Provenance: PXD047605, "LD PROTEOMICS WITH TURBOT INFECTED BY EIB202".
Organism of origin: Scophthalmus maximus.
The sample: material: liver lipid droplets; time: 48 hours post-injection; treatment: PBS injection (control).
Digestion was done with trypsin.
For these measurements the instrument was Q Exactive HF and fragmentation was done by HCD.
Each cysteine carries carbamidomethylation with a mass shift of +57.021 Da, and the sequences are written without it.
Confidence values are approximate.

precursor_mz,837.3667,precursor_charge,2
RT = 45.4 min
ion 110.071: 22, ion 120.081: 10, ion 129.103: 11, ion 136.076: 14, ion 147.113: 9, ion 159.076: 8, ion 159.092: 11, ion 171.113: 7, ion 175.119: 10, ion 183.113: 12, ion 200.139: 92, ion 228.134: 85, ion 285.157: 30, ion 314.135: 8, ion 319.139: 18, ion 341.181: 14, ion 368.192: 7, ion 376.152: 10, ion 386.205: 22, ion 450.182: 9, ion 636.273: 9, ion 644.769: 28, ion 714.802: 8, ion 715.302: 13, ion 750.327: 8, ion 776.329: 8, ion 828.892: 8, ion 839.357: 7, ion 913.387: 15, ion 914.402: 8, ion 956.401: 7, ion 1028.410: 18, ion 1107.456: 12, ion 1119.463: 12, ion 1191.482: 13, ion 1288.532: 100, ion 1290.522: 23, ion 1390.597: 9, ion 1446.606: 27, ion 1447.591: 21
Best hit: NLGTPYDYNSVMHY (99%)
Formula: C75H104N18O24S
Explained intensity: 75%
Bonds covered: 10 of 13
Precursor neutral mass: 1672.719 Da
Termini: one end was not made by the enzyme
Residues whose order the peaks leave open: N1-L2, S10-V11, H13-Y14
Assigned peaks: H immonium at 110.071, Y immonium at 136.076, int(GT) at 159.076, int(LG) at 171.113, a2 at 200.139, b2 at 228.134, b3 at 285.157, y2 at 319.139, b4-18 at 368.192, int(PYD) at 376.152, b4 at 386.205, y3 at 450.182, y5 at 636.273, y10^2+ at 644.769, y12-18^2+ at 714.802, y12-17^2+ at 715.302, y6 at 750.327, y7 at 913.387, y8 at 1028.410, b10-18 at 1107.456, y9 at 1191.482, y10 at 1288.532, y12 at 1446.606